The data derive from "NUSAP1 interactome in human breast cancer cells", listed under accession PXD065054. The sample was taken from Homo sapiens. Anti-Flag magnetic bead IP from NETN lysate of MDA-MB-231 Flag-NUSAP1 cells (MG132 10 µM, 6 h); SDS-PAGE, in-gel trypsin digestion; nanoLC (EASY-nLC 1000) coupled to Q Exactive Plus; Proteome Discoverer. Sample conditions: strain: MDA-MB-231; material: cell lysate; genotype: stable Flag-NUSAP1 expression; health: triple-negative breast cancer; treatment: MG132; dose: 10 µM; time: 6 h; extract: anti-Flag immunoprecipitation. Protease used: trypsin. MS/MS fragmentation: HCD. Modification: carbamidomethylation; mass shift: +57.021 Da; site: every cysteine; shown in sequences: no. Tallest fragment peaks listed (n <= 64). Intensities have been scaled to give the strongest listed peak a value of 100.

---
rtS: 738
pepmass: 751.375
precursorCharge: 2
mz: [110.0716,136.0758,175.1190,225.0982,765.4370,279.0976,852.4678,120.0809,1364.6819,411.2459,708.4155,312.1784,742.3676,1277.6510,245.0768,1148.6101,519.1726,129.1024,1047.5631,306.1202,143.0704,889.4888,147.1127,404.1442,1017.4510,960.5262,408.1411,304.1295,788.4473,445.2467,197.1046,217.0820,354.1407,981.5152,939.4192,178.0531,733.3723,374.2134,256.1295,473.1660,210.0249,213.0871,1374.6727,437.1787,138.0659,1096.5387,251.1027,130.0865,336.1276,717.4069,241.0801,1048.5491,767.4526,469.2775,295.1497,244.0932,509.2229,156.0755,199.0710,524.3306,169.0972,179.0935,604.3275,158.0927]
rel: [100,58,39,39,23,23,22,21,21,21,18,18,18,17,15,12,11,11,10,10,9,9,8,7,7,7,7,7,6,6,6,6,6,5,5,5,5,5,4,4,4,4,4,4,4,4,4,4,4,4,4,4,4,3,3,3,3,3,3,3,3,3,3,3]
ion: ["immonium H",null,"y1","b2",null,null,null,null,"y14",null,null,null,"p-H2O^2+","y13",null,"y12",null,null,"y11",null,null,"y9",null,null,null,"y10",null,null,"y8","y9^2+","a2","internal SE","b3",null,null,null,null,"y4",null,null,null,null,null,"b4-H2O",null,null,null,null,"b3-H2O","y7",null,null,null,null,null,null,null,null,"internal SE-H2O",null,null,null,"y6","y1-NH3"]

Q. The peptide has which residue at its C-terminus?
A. R = arginine.

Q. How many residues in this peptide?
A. Residue count: 15.

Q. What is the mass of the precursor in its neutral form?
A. From (m/z − 1.00728) × 2 we get 1500.735 Da.

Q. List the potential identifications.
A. HSETSATALMVAAGR
Estimated probability: 99%

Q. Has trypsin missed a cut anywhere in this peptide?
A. None present.